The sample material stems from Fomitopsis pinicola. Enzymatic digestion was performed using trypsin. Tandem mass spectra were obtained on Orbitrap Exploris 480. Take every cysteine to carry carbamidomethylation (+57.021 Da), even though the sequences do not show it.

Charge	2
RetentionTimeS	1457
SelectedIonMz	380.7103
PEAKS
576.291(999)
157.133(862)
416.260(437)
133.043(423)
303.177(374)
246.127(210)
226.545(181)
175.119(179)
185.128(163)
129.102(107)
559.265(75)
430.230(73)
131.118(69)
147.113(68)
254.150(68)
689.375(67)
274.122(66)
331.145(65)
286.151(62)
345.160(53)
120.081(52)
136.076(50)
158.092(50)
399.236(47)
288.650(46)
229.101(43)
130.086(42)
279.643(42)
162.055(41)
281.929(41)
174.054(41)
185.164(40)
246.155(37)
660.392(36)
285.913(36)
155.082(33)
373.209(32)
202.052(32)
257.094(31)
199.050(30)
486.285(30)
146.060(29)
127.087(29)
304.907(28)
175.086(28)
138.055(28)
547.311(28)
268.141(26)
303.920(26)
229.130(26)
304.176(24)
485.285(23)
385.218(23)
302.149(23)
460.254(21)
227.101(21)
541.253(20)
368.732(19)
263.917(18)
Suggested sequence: ALCLGAR
Assignment confidence: very strong
Modified residues: only the fixed ones; Theoretical neutral mass: 759.4061 Da; Precursor mass error: -0.1 ppm; Intensity explained: 72%; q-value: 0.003; Precursor neutral mass: 759.406 Da; Order not shown by the fragments: none
Assigned peaks:
133.043: imm. C(cam)
157.133: a2
158.092: y1-NH3
175.119: y1
185.128: b2
229.130: y2-NH3
246.127: internal LC-CO
246.155: y2
274.122: internal LC
286.151: y3-NH3
288.650: y5++
303.177: y3
331.145: internal CLG
345.160: b3
399.236: y4-NH3
416.260: y4
559.265: y5-NH3
576.291: y5
689.375: y6